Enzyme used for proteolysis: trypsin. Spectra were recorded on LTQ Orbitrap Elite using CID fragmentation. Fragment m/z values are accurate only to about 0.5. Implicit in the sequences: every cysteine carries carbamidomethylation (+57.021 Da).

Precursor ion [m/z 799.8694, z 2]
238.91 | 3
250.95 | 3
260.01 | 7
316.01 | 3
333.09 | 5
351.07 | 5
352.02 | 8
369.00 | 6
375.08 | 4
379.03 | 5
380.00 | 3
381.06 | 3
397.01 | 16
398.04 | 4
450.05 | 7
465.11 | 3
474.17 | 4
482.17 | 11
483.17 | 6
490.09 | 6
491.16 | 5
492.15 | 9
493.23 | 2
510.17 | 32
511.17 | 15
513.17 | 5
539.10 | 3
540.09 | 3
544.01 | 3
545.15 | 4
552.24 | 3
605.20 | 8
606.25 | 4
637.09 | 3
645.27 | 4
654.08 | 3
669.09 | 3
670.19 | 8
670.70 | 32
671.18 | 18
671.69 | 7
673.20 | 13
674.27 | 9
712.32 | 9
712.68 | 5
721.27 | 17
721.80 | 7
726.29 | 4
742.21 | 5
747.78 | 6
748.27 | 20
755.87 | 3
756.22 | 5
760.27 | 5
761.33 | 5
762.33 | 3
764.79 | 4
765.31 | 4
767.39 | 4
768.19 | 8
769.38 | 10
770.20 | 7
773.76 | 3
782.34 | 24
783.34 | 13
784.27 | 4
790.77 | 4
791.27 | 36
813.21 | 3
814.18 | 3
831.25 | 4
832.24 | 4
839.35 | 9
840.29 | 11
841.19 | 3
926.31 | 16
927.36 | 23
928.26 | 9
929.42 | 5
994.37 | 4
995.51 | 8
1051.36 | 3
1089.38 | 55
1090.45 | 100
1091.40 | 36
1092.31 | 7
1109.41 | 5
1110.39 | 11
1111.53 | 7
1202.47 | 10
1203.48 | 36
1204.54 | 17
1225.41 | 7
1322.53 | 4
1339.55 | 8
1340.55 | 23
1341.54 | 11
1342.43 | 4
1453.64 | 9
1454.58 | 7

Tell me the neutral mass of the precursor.
(m/z − 1.00728) × 2 = 1597.724 Da.

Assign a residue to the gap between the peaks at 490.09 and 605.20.
The gap is 115.11, which matches aspartate (D), residue mass 115.03.

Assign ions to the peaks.
- y3, 375.08
- y4, 490.09
- y5, 605.20
- y6, 768.19
- y7, 839.35
- y8, 926.31
- y9, 1089.38
- y9++, 545.15
- y10, 1202.47
- y11, 1339.55
- y12++, 721.27
- b3, 260.01
- b4, 397.01
- b5, 510.17
- b6, 673.20
- b7, 760.27
- b8, 831.25
- b9, 994.37
- b10, 1109.41
- y11-NH3, 1322.53
- b4-H2O, 379.03
- b5-H2O, 492.15
- b7-H2O, 742.21
- b8-H2O, 813.21
- a5, 482.17
- a6, 645.27
- y11++ or b12++, 670.19
- precursor-H2O++, 791.27
- b4 isotope, 398.04
- b5-H2O isotope, 493.23
- y5 isotope, 606.25

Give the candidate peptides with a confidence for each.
{"ASTHIYSAYDDDLK": "high, 99%"}

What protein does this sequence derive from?
Phosphate-specific transport system accessory protein PhoU (GGE66_001415, A0A7X0DRK4, Rhizobium leguminosarum), residues 2 to 15; the same sequence is also encoded elsewhere (other genes: 3).

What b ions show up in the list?
b3, b4, b5, b6, b7, b8, b9 and b10.

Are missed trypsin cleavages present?
No missed sites.

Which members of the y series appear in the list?
y3, y4, y5, y6, y7, y8, y9, y10, y11 and y12.